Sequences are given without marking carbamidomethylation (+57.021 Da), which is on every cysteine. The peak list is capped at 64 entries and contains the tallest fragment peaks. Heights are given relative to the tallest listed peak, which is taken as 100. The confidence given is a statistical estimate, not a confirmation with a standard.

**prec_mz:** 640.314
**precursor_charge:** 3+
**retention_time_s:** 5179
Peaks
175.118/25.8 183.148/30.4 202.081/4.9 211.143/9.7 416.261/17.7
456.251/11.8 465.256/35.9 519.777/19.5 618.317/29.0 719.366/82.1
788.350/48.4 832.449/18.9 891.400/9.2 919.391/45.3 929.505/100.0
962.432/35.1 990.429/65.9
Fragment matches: 175.118 y(1) +R, 416.261 y(4) +AVA, 618.317 y(6) +SD, 719.366 y(7) +T, 832.449 y(8) +L, 929.505 y(9) +P, 465.256 y(9)++, 788.350 b(7), 919.391 b(8) +M, 990.429 b(9) +A, 456.251 y(9)-H2O++, 891.400 a(8), 962.432 a(9), 183.148 PL-CO internal, 211.143 PL internal
Sequence: TRTNEEGMAPLTSDAVAR
Chance of being right: 0.90
Modifications: none
Molecular formula: C77H131N25O30S
Bonds covered: 8 of 17
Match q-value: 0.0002
Protein's organism: Pseudomonas putida

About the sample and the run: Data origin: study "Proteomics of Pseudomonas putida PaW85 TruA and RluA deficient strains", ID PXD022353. organism=Pseudomonas putida KT2440. Sample conditions: strain: PaW85 (KT2440 isogenic); material: whole cells; genotype: wild type; medium: M9 glucose + casamino acids; time: mid-log phase. Peptides were generated by digestion with trypsin. Instrument = LTQ Orbitrap XL.